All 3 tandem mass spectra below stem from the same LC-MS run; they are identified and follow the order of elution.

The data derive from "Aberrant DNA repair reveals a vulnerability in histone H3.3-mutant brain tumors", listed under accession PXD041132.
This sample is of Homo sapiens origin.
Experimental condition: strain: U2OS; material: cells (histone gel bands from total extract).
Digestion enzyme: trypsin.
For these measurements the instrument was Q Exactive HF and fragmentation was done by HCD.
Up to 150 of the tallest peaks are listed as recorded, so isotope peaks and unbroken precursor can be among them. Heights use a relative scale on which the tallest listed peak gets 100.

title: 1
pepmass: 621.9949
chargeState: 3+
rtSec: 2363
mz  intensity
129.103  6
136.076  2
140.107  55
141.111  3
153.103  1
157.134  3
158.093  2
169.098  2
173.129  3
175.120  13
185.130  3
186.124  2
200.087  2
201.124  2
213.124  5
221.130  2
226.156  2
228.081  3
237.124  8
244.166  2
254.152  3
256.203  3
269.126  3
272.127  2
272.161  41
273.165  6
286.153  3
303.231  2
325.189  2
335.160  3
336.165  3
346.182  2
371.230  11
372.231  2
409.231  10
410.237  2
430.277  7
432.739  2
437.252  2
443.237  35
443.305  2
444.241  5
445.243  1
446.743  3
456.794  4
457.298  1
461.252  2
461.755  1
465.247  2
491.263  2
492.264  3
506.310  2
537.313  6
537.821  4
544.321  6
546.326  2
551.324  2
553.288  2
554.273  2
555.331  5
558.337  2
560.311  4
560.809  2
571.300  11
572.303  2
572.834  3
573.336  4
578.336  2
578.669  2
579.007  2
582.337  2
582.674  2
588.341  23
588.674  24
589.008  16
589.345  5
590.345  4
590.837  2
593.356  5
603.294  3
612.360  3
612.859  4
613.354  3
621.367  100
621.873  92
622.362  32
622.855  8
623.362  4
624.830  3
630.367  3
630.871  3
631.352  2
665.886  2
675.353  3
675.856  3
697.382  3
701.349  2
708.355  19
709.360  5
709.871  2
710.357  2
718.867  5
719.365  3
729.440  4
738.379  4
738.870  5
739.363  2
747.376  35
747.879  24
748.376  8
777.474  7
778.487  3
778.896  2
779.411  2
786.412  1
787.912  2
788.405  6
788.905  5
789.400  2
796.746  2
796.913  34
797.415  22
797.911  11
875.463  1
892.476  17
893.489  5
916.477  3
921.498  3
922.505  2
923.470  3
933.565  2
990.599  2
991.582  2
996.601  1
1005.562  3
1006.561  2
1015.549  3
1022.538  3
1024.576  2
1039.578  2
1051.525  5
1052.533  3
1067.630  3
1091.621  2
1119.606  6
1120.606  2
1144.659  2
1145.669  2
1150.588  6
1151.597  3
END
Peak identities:
y1+	175.120
y4+	346.182
y5+	443.237
y6+	571.300
y6++	286.153
y7+	708.355
y8+	892.476
y8++	446.743
y9+	1005.562
y10+	1119.606
y10++	560.311
y11++	624.830
y12++	675.353
y13++	718.867
y14++	747.376
y15++	796.913
b2+	272.161
b3+	371.230
b14++	788.405
y1-NH3+	158.093
y6-NH3+	554.273
y14-H2O++	738.379
y14-NH3++	738.870
y15-H2O++	787.912
b2-H2O+	254.152
b14-H2O++	779.411
a2+	244.166
int PGGG	269.126
b2+ isotope	273.165
b3+ isotope	372.231
y5+ isotope	444.241
y5+ 2nd isotope	445.243
y10++ isotope	560.809
y6+ isotope	572.303
y12++ isotope	675.856
y7+ isotope	709.360
y7+ 2nd isotope	710.357
y13++ isotope	719.365
y14++ isotope	747.879
y14++ 2nd isotope	748.376
b14++ isotope	788.905
b14++ 2nd isotope	789.400
y15++ isotope	797.415
y15++ 2nd isotope	797.911
y9+ isotope	1006.561
y10+ isotope	1120.606
Candidates:
  SK[+56.0262]VGSTENIK[+56.0262]HQPGGGR (highly likely)
Mods: propionylation on K2 and propionylation on K10 | Error: +1.6 ppm | Bonds covered: 14 of 16 | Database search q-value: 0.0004 | From protein: Microtubule-associated protein 4 (MAP4, P27816) | Species: Homo sapiens | Observed mass: 1862.963 Da

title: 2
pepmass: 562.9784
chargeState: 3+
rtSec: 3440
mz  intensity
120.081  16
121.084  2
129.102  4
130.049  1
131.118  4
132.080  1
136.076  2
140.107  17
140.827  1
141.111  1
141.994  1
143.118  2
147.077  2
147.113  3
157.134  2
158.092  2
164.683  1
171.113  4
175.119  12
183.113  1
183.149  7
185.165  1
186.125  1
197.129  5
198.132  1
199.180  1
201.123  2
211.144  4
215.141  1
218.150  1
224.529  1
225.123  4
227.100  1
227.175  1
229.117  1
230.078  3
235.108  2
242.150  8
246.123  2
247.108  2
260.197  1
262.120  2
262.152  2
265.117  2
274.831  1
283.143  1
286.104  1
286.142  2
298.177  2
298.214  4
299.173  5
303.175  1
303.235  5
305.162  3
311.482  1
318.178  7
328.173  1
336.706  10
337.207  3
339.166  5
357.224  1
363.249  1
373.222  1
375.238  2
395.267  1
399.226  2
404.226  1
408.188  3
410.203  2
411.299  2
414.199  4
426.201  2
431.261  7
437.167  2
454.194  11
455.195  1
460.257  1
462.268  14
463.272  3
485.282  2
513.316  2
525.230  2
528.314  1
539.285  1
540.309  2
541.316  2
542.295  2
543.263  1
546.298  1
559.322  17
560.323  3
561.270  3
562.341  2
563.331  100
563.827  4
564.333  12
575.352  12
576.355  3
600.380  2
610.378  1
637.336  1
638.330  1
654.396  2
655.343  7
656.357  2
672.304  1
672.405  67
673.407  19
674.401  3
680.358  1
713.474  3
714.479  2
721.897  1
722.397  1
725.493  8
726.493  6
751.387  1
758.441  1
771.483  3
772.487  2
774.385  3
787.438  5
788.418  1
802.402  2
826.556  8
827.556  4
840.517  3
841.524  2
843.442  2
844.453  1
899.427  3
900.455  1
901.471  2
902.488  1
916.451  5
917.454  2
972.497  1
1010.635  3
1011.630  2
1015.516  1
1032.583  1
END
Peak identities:
y1+	175.119
y2+	262.152
y3+	375.238
y4+	462.268
y5+	575.352
y6+	672.405
y6++	336.706
y7+	771.483
y9+	1032.583
b2+	242.150
b3+	299.173
b5+	540.309
b6+	655.343
b6++	328.173
b7+	802.402
b8+	916.451
b9+	1015.516
y1-NH3+	158.092
y3-H2O+	357.224
y6-H2O+	654.396
b2-NH3+	225.123
b4-NH3+	339.166
b6-H2O+	637.336
b8-NH3+	899.427
int LS-H2O	183.113
int PL-CO	183.149
int VP	197.129
int LS	201.123
int PL	211.144
int FN	262.120
int PLS	298.177
int GGK[+56.0262]D	414.199
int K[+56.0262]DFN	561.270
Imm-F	120.081
Imm-F isotope	121.084
int VP isotope	198.132
y6++ isotope	337.207
y4+ isotope	463.272
b5+ isotope	541.316
y5+ isotope	576.355
y6+ isotope	673.407
y7+ isotope	772.487
b8+ isotope	917.454
Candidates:
  LQGGK[+56.0262]DFNVPLSISR (highly likely)
Mods: propionylation on K5 | Error: +2.0 ppm | Bonds covered: 12 of 14 | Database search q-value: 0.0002 | From protein: PDZ and LIM domain protein 7 (PDLIM7, Q9NR12) | Species: Homo sapiens | Observed mass: 1685.913 Da

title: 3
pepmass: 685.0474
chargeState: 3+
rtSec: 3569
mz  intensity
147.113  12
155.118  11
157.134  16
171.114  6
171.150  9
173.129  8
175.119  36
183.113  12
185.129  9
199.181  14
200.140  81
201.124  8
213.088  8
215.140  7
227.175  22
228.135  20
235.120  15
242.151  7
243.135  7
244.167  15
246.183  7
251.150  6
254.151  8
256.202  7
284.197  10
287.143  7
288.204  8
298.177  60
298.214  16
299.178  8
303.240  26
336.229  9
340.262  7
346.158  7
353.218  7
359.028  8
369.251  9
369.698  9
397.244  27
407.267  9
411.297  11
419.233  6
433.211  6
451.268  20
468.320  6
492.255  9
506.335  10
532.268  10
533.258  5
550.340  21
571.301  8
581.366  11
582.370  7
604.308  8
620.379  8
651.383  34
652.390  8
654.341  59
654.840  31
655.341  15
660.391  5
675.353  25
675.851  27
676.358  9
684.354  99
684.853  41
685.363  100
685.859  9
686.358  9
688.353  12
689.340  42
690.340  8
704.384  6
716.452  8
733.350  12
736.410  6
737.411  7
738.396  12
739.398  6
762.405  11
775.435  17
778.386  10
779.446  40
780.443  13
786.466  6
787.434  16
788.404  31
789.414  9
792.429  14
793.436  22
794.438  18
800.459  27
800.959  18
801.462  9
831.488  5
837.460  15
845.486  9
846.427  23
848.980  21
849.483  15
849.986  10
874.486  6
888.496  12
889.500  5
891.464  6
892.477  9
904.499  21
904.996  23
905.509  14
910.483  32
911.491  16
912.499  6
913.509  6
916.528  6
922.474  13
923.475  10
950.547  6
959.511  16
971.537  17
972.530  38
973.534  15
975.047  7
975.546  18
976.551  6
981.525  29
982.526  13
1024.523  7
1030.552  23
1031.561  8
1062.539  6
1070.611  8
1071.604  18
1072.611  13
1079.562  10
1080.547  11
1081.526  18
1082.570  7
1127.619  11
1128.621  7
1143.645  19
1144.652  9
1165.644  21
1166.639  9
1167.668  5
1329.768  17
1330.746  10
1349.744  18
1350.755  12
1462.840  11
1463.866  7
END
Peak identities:
y1+	175.119
y2+	288.204
y3+	451.268
y4+	550.340
y5+	651.383
y6+	779.446
y7+	910.483
y8+	981.525
y9+	1165.644
y11+	1462.840
y12++	800.459
y13++	848.980
b2+	228.135
b7+	888.496
b9+	1143.645
y7-H2O+	892.477
y14-H2O++	904.499
b5-H2O++	287.143
b13-NH3++	793.436
a2+	200.140
int PHLK[+56.0262]K[+56.0262]	716.452
y5+ isotope	652.390
y6+ isotope	780.443
y12++ isotope	800.959
y12++ 2nd isotope	801.462
y13++ isotope	849.483
y13++ 2nd isotope	849.986
b7+ isotope	889.500
y14-H2O++ isotope	904.996
y7+ isotope	911.491
y7+ 2nd isotope	912.499
y7+ 3rd isotope	913.509
y8+ isotope	982.526
b9+ isotope	1144.652
y9+ isotope	1166.639
Candidates:
  NIEPHLK[+56.0262]K[+56.0262]AMQTVYLR (highly likely)
Mods: propionylation on K7 and propionylation on K8 | Error: +0.7 ppm | Bonds covered: 13 of 15 | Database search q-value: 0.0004 | From protein: Origin recognition complex subunit 5 (ORC5, O43913) | Species: Homo sapiens | Observed mass: 2052.120 Da